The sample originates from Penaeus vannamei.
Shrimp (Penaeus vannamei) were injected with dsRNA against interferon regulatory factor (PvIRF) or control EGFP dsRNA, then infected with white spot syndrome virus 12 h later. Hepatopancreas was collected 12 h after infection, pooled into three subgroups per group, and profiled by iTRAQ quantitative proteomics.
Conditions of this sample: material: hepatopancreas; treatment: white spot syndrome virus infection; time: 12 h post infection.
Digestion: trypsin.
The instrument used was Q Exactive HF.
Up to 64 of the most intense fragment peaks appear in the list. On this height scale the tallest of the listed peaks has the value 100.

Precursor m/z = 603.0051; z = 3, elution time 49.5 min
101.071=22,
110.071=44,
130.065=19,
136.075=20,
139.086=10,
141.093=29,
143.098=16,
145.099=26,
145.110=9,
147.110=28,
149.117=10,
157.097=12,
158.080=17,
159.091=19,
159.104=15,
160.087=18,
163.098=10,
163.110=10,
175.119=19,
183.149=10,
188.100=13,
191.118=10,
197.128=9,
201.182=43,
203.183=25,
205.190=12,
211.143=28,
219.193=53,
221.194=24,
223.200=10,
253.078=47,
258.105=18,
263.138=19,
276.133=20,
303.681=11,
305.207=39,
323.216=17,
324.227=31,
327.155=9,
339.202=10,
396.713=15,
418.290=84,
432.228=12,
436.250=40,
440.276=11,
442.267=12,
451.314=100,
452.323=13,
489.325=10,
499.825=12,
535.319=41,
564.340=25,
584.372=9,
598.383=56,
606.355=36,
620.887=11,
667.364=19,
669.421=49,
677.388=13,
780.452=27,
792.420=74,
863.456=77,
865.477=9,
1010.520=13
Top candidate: (+304.21)-MVAADAFQAFK(+304.21)
Confidence: very strong, 99%
Mods: an iTRAQ 8-plex tag on the N-terminus and an iTRAQ 8-plex tag on K11; Molecular formula: C69[13C]14H131N19[15N]2O21S; Order not shown by the fragments: none
Fragment matches:
101.071,immonium Q
258.105,int(AAD)
436.250,b1
451.314,y1
535.319,b2
598.383,y2
606.355,b3
669.421,y3
677.388,b4
780.452,y4-NH3
792.420,b5
863.456,b6
1010.520,b7